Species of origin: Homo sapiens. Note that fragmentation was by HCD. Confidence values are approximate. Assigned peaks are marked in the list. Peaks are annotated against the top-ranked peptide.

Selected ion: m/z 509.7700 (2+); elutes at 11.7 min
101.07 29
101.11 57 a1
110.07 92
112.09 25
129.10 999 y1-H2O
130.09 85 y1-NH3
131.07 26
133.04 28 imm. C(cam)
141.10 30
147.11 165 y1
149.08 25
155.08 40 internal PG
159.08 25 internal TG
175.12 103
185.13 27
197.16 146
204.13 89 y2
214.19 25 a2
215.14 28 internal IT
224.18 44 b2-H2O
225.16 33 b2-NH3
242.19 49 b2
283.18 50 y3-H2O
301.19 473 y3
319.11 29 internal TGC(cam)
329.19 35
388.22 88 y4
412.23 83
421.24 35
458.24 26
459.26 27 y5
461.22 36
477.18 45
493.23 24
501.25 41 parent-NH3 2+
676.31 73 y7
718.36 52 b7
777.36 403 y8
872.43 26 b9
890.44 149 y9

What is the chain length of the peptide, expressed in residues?
10 residues.

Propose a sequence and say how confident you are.
KITGC(cam)ASPGK
How sure: very high

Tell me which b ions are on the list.
b2, b7 and b9.

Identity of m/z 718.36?
Peak at m/z 718.36, assigned b7: the first 7 residues (KITGCAS), charge 1+.

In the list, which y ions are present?
y1, y2, y3, y4, y5, y7, y8 and y9.